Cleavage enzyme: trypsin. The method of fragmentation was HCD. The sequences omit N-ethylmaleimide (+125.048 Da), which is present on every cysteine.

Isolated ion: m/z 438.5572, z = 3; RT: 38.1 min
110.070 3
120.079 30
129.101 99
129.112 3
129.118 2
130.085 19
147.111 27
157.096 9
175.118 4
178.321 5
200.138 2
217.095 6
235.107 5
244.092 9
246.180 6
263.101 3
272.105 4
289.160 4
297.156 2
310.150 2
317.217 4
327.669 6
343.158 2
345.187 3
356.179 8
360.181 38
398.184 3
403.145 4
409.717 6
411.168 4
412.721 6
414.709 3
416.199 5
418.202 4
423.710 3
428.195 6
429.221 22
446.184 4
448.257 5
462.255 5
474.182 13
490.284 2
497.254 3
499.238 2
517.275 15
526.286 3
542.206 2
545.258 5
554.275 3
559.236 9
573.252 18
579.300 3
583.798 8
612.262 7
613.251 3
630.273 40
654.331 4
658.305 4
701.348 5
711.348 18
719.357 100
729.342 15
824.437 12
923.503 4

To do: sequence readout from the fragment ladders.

The precursor's neutral mass is 1312.650 Da, given m/z 438.5572 and charge 3+.

Stepping through the y ions from the C-terminus, beginning from water plus a proton (19.018):
y1 175.118: +156.100 = R
y2 289.160: +114.042 = N
y3 418.202: +129.042 = E
y4 517.275: +99.073 = V
y5 654.331: +137.056 = H
y6 711.348: +57.017 = G
y7 824.437: +113.089 = L/I
y8 923.503: +99.066 = V
Last y ion to whole peptide (MH+): 390.15 = an unassigned stretch

So far the sequence reads <gap 390.15>VLGHVENR, with masses in place of the unread parts. L = Leu or Ile.

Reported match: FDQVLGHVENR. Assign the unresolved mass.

390.15 Da is FDQ, whose residues add up to 390.154.
The peptide's calculated mass is 1312.652 Da.

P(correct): 99%
Ion assignments: imm. H 110.070 | imm. F 120.079 | imm. R 129.112 | y1 175.118 | a2 235.107 | b2 263.101 | y2 289.160 | y5^2 327.669 | internal-DQV 343.158 | y6^2 356.179 | y7^2 412.721 | y3 418.202 | y8^2 462.255 | y4 517.275 | y9^2 526.286 | y10^2 583.798 | y5 654.331 | y6 711.348 | y7 824.437 | y8 923.503